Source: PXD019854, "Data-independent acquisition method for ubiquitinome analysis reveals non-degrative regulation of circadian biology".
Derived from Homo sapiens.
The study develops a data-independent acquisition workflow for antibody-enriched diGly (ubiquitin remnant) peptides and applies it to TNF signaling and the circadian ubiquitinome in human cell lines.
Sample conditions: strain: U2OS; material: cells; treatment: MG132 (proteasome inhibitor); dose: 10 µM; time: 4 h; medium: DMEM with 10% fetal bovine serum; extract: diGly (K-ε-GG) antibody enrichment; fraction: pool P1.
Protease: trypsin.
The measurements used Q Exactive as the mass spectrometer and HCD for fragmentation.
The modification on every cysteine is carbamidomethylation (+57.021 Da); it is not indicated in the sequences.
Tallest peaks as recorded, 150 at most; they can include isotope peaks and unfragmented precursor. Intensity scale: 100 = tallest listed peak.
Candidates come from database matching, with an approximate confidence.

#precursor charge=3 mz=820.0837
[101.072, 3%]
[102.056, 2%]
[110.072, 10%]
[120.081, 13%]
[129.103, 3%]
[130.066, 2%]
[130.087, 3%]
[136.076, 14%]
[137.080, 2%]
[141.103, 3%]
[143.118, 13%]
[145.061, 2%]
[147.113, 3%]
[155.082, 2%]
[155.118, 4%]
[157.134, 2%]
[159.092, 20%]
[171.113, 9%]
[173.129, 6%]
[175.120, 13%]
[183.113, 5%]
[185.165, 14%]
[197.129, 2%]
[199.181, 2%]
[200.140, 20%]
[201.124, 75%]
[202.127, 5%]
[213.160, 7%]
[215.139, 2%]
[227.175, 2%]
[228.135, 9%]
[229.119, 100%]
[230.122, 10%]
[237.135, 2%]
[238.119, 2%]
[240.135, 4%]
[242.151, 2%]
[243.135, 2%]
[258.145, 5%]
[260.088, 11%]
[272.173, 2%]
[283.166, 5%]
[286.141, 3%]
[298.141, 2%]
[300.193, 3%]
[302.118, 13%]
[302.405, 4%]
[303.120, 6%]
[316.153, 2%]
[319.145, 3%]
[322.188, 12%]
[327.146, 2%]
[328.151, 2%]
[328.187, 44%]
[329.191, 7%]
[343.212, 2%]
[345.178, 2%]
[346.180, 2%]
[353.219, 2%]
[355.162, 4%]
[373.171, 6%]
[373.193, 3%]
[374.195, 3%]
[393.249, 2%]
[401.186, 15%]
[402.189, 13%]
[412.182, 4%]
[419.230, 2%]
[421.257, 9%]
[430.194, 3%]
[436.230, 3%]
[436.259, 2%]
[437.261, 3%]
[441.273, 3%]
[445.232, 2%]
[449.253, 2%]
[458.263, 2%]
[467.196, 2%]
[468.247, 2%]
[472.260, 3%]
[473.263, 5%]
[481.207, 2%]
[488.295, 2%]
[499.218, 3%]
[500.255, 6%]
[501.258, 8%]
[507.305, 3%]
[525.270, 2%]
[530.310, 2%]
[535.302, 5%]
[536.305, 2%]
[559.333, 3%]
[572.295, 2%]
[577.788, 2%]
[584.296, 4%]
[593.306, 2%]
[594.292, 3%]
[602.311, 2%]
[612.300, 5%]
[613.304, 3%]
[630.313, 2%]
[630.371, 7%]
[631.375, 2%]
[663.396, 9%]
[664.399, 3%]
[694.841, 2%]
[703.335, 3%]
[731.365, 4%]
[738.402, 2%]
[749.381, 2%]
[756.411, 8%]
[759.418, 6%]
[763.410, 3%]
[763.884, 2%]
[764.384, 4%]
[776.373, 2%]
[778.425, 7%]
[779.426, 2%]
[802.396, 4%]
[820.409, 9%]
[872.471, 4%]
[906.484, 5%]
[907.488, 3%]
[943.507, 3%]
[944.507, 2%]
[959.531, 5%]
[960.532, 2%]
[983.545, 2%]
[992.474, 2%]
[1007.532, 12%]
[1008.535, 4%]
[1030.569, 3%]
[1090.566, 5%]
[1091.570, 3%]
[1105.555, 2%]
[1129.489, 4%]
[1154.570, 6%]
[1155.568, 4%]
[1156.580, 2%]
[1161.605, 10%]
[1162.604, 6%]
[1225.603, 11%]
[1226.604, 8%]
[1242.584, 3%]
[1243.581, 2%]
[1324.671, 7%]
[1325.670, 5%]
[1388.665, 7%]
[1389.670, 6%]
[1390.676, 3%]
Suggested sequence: DLVLSGDLGSLYAM[+15.9949]TQDK[+114.0429]VFR (0.99)
Chemical formula: C107H172N28O36S; Calculated mass: 2457.2210 Da; Precursor error: +3.4 ppm; Share of listed intensity explained: 57%; Bond coverage: 13 of 20; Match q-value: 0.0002; Protein match: Plexin-B2 (PLXNB2, O15031); Residues the ladder does not order: D1-L2, S5-L11
What each peak is: 175.120 = y1, 322.188 = y2, 421.257 = y3, 663.396 = y4, 778.425 = y5, 906.484 = y6, 1007.532 = y7, 1154.570 = y8, 577.788 = y8²⁺, 1225.603 = y9, 1388.665 = y10, 694.841 = y10²⁺, 229.119 = b2, 328.187 = b3, 441.273 = b4, 445.232 = y6-NH3²⁺, 1090.566 = y8-CH4SO, 1161.605 = y9-CH4SO, 1324.671 = y10-CH4SO, 201.124 = a2, 300.193 = a3, 143.118 = internal LG-CO, 145.061 = internal SG, 171.113 = internal LG, 185.165 = internal LV-CO, 213.160 = internal LV, 240.135 = internal LSG-H2O, 258.145 = internal LSG, 260.088 = internal SGD, 286.141 = internal GDL, 373.171 = internal LSGD, 101.072 = imm(Q), 120.081 = imm(F), 136.076 = imm(Y), 137.080 = imm(Y) iso1, 202.127 = a2 iso1, 230.122 = b2 iso1, 329.191 = b3 iso1, 664.399 = y4 iso1, 779.426 = y5 iso1, 907.488 = y6 iso1, 1008.535 = y7 iso1, 1091.570 = y8-CH4SO iso1, 1155.568 = y8 iso1, 1156.580 = y8 iso2, 1162.604 = y9-CH4SO iso1, 1226.604 = y9 iso1, 1325.670 = y10-CH4SO iso1, 1389.670 = y10 iso1, 1390.676 = y10 iso2